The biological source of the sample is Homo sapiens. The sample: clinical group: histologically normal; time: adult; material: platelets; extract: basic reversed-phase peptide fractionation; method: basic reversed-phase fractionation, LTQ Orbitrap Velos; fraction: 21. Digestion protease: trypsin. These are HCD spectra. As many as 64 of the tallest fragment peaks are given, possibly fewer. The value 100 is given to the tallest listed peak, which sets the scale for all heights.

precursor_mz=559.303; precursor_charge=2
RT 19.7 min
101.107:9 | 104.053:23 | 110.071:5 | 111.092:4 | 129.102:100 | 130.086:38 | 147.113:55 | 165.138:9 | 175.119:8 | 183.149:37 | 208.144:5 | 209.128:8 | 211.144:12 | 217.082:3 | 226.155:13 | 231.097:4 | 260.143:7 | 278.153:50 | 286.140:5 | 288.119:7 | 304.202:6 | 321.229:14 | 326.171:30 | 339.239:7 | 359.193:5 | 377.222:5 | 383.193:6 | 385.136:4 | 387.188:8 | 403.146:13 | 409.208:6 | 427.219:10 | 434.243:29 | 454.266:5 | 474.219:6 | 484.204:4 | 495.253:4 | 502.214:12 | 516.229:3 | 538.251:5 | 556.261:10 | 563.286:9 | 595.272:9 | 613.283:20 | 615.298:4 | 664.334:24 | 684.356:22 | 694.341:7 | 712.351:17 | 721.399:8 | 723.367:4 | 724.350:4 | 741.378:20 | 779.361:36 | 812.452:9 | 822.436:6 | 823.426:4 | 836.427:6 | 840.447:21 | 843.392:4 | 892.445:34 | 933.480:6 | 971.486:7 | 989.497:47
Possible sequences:
1. KPLN[Deamidated]TEGVMK: 99%
Mods: deamidation on N4
Formula: C48H84N12O16S
Theoretical neutral mass: 1116.5849 Da
Backbone bonds with an ion: 9 of 9
Protein match: Coagulation factor XIII A chain (F13A1, P00488)
Residues: 505-514
Organism: Homo sapiens
Neutral mass: 1116.591 Da
Residues the ladder does not order: none
Peak annotations: 147.113 y(1), 278.153 y(2), 377.222 y(3), 434.243 y(4), 563.286 y(5), 664.334 y(6), 779.361 y(7), 892.445 y(8), 989.497 y(9), 495.253 y(9)^2, 226.155 b(2), 339.239 b(3), 454.266 b(4), 684.356 b(6), 741.378 b(7), 840.447 b(8), 971.486 b(9), 129.102 y(1)-H2O, 130.086 y(1)-NH3, 260.143 y(2)-H2O, 208.144 b(2)-H2O, 209.128 b(2)-NH3, 321.229 b(3)-H2O, 723.367 b(7)-H2O, 724.350 b(7)-NH3, 822.436 b(8)-H2O, 823.426 b(8)-NH3, 101.107 a(1), 812.452 a(8), 183.149 internal PL-CO, 211.144 internal PL, 217.082 internal N[Deamidated]T, 231.097 internal TE, 286.140 internal EGV, 288.119 internal TEG, 326.171 internal PLN[Deamidated], 387.188 internal TEGV, 403.146 internal N[Deamidated]TEG, 427.219 internal PLN[Deamidated]T, 556.261 internal PLN[Deamidated]TE, 613.283 internal PLN[Deamidated]TEG, 104.053 M immonium